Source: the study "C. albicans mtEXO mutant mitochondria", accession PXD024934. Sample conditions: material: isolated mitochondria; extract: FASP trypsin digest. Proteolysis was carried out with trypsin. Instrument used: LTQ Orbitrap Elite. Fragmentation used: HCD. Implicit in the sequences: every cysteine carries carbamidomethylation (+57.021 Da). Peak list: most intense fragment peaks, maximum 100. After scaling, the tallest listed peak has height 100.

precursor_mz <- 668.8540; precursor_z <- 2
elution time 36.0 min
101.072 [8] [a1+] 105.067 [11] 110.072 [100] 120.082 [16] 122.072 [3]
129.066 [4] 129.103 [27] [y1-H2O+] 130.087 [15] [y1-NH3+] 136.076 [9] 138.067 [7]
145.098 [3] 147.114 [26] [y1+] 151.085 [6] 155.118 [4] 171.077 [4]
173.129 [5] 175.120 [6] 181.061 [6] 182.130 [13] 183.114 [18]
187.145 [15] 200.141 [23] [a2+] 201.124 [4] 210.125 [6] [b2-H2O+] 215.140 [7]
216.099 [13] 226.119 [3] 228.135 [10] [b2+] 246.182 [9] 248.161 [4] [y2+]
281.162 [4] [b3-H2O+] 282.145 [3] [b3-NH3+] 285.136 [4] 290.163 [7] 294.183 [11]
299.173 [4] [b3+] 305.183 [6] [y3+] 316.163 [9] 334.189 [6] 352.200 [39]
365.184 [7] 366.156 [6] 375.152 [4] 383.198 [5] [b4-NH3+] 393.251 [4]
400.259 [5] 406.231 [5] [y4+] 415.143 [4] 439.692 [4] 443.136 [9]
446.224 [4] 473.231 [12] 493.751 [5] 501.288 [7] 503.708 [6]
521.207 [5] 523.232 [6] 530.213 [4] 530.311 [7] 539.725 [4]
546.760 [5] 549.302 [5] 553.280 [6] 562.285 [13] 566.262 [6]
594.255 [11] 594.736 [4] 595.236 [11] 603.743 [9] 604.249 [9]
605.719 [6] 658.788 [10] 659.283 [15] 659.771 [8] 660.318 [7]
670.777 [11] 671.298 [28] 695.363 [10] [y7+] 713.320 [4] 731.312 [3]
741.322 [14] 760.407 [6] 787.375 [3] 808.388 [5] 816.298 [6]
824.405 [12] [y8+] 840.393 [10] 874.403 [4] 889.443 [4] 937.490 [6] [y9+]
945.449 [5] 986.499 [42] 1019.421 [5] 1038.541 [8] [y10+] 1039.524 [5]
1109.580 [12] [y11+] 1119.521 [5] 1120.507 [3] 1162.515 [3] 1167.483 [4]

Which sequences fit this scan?
QVATLESTTTGTK, probability 99%

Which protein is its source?
Very-long-chain (3R)-3-hydroxyacyl-CoA dehydratase (FOB64_000081, A0A8H6C3P3), residues 216 to 228.

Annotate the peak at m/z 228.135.
m/z 228.135: b2+, the first 2 residues (QV), charge 1+.